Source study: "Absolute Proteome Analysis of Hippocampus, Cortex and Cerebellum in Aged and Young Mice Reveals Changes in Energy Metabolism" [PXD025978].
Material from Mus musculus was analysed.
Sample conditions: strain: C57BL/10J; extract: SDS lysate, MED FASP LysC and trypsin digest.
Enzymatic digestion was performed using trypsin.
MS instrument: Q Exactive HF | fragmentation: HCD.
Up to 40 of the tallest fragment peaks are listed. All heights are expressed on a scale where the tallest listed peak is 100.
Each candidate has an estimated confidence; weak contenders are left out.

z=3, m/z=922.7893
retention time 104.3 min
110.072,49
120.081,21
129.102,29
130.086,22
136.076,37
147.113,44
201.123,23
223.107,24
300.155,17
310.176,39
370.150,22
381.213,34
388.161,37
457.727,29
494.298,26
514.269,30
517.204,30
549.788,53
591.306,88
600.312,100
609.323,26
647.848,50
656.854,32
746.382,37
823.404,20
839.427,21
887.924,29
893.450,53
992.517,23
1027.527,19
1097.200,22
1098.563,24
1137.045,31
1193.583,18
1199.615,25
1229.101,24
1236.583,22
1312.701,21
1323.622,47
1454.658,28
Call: SYHEIGRAIATLMSDEVFHDIAYK
How sure: firm
Alternative assignments: none
Formula: C124H188N32O38S | Precursor error: -0.8 ppm | Bonds covered: 19 of 23 | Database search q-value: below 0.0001 | From protein: Electrogenic sodium bicarbonate cotransporter 1 (Slc4a4, O88343) | Location: 336-359 | Taxon: Mus musculus | Measured neutral mass: 2765.346 Da | Order not shown by the fragments: S1-Y2, I5-A8
Peak identities: 110.07 Imm-H, 120.08 Imm-F, 129.10 y1-H2O+, 130.09 y1-NH3+, 136.08 Imm-Y, 147.11 y1+, 223.11 a2+, 300.16 int(EIG), 310.18 y2+, 370.15 b3-H2O+, 381.21 y3+, 388.16 b3+, 457.73 b8++, 494.30 y4+, 514.27 b9++, 517.20 b4+, 549.79 b10++, 600.31 b11++, 609.32 y5+, 647.85 b12-H2O++, 656.85 b12++, 746.38 y6+, 823.40 b15++, 839.43 y22+++, 887.92 b16++, 893.45 y7+, 992.52 y8+, 1027.53 b9+, 1098.56 b10+, 1137.05 b20++, 1193.58 b21++, 1199.62 b11+, 1229.10 b22++, 1236.58 y10+, 1312.70 b12+, 1323.62 y11+, 1454.66 y12+